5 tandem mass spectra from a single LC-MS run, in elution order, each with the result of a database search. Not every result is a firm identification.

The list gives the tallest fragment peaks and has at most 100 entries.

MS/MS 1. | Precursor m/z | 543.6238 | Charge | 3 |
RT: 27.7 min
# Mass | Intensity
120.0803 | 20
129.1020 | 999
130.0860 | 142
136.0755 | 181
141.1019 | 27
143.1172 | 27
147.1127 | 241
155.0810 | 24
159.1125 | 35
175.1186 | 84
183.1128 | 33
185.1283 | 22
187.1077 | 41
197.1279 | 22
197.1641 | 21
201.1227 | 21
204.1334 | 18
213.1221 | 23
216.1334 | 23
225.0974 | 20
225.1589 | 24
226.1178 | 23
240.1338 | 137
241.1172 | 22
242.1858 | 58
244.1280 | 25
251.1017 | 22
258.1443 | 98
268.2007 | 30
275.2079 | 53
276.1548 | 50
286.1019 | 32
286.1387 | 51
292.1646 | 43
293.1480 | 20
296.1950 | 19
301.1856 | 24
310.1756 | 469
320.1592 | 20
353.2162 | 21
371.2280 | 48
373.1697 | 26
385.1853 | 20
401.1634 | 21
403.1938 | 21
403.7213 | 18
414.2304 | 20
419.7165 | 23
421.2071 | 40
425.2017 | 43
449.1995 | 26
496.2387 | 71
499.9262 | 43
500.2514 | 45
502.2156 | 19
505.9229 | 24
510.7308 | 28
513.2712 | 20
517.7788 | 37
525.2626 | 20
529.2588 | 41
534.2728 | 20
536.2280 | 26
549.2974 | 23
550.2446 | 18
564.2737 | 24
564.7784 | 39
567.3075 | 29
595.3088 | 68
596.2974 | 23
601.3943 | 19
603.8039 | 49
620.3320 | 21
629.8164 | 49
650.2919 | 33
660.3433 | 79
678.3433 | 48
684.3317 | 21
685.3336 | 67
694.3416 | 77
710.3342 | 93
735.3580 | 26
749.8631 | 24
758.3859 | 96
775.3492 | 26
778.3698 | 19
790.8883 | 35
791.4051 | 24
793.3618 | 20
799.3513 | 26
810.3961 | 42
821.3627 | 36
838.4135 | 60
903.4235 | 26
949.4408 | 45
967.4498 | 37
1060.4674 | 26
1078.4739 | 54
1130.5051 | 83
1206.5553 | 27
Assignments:
129.1020,y1-18
130.0860,y1-17
136.0755,imm Y
147.1127,y1
225.1589,b2-17
242.1858,b2
286.1387,int DVA
292.1646,y2-18
293.1480,y2-17
310.1756,y2
353.2162,b3-18
371.2280,b3
373.1697,int EKD
401.1634,int DVAD
403.1938,int EKY-18
414.2304,int KDVA
419.7165,y7^2
421.2071,int EKY
425.2017,y3
449.1995,int VADY
496.2387,y4
505.9229,y12^3
517.7788,b8^2
567.3075,b9^2
595.3088,y5
629.8164,y10^2
660.3433,b11^2
685.3336,y11-18^2
694.3416,y11^2
710.3342,y6
758.3859,y12^2
Proposed peptide: LKEKYEKDVADYK
Conf.: 99%

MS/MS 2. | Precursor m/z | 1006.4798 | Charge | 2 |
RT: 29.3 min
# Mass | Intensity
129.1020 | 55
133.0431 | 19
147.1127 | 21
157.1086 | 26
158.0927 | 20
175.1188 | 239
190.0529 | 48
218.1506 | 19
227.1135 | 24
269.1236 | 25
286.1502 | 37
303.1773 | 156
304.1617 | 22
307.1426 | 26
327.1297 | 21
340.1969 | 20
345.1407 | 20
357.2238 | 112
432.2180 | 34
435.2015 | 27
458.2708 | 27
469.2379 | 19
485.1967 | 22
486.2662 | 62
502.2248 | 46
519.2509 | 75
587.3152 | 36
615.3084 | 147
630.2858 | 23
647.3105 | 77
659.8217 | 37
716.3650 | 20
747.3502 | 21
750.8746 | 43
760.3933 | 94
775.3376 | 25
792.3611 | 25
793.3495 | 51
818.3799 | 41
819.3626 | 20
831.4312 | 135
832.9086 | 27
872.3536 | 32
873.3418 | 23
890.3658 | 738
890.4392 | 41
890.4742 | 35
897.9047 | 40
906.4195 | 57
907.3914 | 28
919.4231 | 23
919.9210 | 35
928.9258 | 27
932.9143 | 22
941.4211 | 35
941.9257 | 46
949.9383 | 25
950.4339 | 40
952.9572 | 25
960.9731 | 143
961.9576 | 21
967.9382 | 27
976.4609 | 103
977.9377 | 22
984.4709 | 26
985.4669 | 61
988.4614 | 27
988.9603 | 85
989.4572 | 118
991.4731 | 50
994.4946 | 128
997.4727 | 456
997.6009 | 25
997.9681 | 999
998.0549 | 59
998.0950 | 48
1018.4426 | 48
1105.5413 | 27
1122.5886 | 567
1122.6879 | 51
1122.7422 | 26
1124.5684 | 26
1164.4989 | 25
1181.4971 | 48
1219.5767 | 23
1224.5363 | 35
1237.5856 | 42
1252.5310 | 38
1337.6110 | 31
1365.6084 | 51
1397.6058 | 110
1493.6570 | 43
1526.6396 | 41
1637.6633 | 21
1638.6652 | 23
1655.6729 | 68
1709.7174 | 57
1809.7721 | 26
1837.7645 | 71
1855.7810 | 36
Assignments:
133.0431,imm C(cam)
157.1086,y1-18
158.0927,y1-17
175.1188,y1
286.1502,y2-17
303.1773,y2
327.1297,int QSQ[+0.9840]-18
340.1969,b3-17
345.1407,int QSQ[+0.9840]
357.2238,b3
432.2180,y3
458.2708,a4
469.2379,b4-17
486.2662,b4
502.2248,y4-17
519.2509,y4
587.3152,a5
615.3084,b5
630.2858,y5-17
647.3105,y5
747.3502,b12^2
760.3933,y6
775.3376,b6
819.3626,y13-18^2
831.4312,y7
872.3536,b7-18
873.3418,b7-17
890.3658,b7
897.9047,y14-17^2
906.4195,y14^2
919.4231,b15^2
919.9210,b15^2 iso1
941.4211,y15-17^2
941.9257,y15-17^2 iso1
949.9383,y15^2
950.4339,y15^2 iso1
994.4946,y8
997.4727,precursor-18^2
997.9681,precursor-17^2
1122.5886,y9
1164.4989,b9-17
Proposed peptide: ISREEC[+57.0215]DKYALQSQ[+0.9840]QR
Conf.: 75%
Next best: ISREEC[+57.0215]DKYALQSQQ[+0.9840]R (25%)
The fragments leave the site open.

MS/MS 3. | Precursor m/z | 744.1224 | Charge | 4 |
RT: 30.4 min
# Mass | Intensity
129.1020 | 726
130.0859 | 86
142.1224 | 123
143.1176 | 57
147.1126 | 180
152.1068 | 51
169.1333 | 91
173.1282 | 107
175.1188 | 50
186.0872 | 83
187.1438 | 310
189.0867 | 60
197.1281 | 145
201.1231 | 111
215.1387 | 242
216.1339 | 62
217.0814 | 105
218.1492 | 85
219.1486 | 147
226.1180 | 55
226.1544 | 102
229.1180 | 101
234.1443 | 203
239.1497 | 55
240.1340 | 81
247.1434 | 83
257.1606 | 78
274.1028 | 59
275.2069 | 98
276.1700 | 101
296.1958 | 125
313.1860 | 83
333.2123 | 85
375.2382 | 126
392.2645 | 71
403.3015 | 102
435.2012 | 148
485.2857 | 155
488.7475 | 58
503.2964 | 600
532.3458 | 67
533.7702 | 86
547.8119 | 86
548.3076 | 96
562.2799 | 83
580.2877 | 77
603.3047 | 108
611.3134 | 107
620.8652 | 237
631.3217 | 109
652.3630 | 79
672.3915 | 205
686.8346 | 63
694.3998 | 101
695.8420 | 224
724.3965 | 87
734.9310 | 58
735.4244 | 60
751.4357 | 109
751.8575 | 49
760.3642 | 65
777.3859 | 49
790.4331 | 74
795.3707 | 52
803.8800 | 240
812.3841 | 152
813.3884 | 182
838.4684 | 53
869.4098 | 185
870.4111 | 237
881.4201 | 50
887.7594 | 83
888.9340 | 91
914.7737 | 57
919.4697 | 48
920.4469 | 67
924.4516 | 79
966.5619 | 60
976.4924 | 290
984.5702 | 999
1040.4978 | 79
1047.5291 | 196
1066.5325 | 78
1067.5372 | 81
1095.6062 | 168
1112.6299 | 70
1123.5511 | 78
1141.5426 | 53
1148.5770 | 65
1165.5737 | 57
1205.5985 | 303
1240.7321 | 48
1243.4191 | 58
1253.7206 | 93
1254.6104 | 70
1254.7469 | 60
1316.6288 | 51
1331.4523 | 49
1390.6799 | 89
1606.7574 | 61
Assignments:
129.1020,y1-18
130.0859,y1-17
147.1126,y1
187.1438,a2
197.1281,b2-18
215.1387,b2
274.1028,int SEG
275.2069,y2
296.1958,b3-18
313.1860,int SPK
403.3015,y3
488.7475,y8^2
532.3458,y4
603.3047,y11^2
611.3134,int PKQEAG
686.8346,y13-18^2
695.8420,y13^2
751.8575,y14-17^2
760.3642,y14^2
777.3859,y22^3
790.4331,y6
795.3707,y15-17^2
803.8800,y15^2
888.9340,y17^2
919.4697,y7
920.4469,y26^3
924.4516,y18^2
976.4924,y8
1047.5291,y9
1148.5770,y10
1165.5737,y22^2
1205.5985,y11
1316.6288,y12-17
1390.6799,y13
1606.7574,y15
Proposed peptide: LTVENSPKQEAGISEGQGTAGEEEEKKK
Conf.: 99%

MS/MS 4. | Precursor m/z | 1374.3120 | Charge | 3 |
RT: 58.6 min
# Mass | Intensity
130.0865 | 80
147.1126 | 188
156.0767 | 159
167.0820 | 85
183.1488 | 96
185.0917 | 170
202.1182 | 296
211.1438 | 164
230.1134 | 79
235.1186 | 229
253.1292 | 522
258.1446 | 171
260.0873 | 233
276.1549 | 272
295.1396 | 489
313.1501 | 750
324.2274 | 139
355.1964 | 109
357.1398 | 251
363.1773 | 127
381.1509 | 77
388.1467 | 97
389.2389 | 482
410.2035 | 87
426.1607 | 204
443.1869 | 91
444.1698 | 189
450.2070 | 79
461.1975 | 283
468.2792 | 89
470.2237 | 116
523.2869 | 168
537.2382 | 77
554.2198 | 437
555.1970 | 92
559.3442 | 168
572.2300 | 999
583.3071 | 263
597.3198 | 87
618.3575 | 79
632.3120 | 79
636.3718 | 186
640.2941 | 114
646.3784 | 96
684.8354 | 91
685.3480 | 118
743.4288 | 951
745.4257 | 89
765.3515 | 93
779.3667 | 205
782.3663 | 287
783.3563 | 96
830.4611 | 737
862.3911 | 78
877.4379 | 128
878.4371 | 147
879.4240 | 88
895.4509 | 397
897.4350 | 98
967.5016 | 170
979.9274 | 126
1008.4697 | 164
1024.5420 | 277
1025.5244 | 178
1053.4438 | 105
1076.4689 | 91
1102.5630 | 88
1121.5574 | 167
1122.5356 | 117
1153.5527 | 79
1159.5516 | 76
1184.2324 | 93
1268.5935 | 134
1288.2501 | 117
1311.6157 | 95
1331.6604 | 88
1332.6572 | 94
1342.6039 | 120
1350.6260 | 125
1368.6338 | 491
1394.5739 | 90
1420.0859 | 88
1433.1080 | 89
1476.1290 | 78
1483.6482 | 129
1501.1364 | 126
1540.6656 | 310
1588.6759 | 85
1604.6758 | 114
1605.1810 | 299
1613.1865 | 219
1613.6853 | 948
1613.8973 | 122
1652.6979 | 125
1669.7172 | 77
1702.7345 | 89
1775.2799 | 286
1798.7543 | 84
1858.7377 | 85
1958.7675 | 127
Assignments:
130.0865,y1-17
147.1126,y1
167.0820,int PS-18
183.1488,int PL-28
185.0917,int PS
202.1182,int TQ-28
211.1438,int PL
230.1134,int TQ
258.1446,y2-18
260.0873,b3
276.1549,y2
295.1396,int PSQ-18
313.1501,int PSQ
324.2274,int PLL
355.1964,int PSGI
357.1398,b4
363.1773,int PQH
389.2389,y3
410.2035,int PSQP
426.1607,b5-18
444.1698,b5
450.2070,int PQHS
468.2792,int PSGIL
523.2869,int PSQPL
537.2382,int PQHSS
554.2198,b6-18
559.3442,y5
572.2300,b6
597.3198,int PSGILE
636.3718,int PSQPLL
646.3784,y6
684.8354,y14^2
743.4288,y7
782.3663,b8
830.4611,y8
877.4379,b9-18
879.4240,b17-17^2
895.4509,b9
979.9274,y19^2
1024.5420,y10
1368.6338,precursor-17^3
1540.6656,b29-17^2
Proposed peptide: SGDPSQPLLPQHSSLETQLFC[+57.0215]EQ[+0.9840]GDGGTEGHSPSGILEK
Conf.: 60%
Next best: SGDPSQPLLPQHSSLETQLFC[+57.0215]EQGDGGTEGHSPSGILEK isolated at M+1 (15%); SGDPSQPLLPQ[+0.9840]HSSLETQLFC[+57.0215]EQGDGGTEGHSPSGILEK (10%); SGDPSQPLLPQHSSLETQ[+0.9840]LFC[+57.0215]EQGDGGTEGHSPSGILEK (5%)

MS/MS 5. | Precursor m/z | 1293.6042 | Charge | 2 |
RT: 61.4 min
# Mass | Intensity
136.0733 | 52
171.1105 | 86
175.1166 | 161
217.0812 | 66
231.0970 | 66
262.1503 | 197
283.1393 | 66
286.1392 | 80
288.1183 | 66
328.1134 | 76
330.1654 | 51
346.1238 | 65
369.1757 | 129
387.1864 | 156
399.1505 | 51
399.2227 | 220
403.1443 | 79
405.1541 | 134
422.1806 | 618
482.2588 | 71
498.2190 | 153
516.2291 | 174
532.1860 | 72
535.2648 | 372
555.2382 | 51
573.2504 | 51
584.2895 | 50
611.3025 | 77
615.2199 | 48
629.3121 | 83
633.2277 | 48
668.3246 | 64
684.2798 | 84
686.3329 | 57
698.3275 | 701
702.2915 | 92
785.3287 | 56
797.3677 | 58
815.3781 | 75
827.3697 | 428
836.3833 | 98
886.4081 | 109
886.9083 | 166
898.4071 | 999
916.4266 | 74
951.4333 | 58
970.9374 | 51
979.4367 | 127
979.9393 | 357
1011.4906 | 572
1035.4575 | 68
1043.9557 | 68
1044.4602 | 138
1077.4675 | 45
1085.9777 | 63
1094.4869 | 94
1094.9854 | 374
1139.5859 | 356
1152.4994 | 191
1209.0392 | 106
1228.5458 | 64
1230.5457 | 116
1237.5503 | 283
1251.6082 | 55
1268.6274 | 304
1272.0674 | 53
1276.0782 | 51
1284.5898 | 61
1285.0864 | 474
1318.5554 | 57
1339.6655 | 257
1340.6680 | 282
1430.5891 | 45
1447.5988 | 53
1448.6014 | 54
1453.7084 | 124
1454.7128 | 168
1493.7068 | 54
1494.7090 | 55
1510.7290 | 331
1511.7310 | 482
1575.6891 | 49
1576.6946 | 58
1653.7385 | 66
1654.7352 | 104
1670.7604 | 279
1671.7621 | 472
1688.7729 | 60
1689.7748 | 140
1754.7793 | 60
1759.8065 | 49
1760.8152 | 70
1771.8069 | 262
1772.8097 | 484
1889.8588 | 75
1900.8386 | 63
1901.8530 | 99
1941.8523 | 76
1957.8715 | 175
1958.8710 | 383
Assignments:
136.0733,imm Y
171.1105,b2
175.1166,y1
217.0812,int DT
231.0970,int TE
262.1503,y2
286.1392,int GLD
288.1183,int TEG
328.1134,int DTE-18
330.1654,int LDT
346.1238,int DTE
387.1864,int GLDT
399.2227,b4
403.1443,int DTEG
405.1541,y3-17
422.1806,y3
482.2588,b5-18
535.2648,y4
611.3025,b6-18
629.3121,b6
668.3246,b7-18
686.3329,b7
698.3275,y5
797.3677,b8-18
815.3781,b8
827.3697,y6
836.3833,b16-17^2
886.4081,y15^2
886.9083,y15^2 iso1
898.4071,y7
916.4266,b9
979.4367,y17^2
1011.4906,y8
1043.9557,y18^2
1044.4602,y18^2 iso1
1085.9777,y19-17^2
1094.4869,y19^2
1139.5859,y9
1228.5458,y22-17^2
1251.6082,y10-17
1268.6274,y10
1284.5898,precursor-18^2
1285.0864,precursor-17^2
1318.5554,b13
1339.6655,y11
1340.6680,y11 iso1
1447.5988,b14
1448.6014,b14 iso1
1453.7084,y12
1454.7128,y12 iso1
1493.7068,y13-17
1494.7090,y13-17 iso1
1510.7290,y13
1511.7310,y13 iso1
1575.6891,b15
1576.6946,b15 iso1
1653.7385,y14-17
1654.7352,y14-17 iso1
1670.7604,y14
1671.7621,b16-17
1688.7729,b16
1754.7793,y15-17
1759.8065,b17
1760.8152,b17 iso1
1771.8069,y15
1772.8097,y15 iso1
1900.8386,y16
1901.8530,y16 iso1
1957.8715,y17
1958.8710,y17 iso1
Proposed peptide: IGLDTEGETC[+57.0215]GNAEKLAEYIC[+57.0215]SR
Conf.: 99%

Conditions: Sample organism: Homo sapiens. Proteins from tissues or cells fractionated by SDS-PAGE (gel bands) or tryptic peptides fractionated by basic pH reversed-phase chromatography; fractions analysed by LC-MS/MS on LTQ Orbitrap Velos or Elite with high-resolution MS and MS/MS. Proteolysis was carried out with trypsin. Fragmentation: HCD.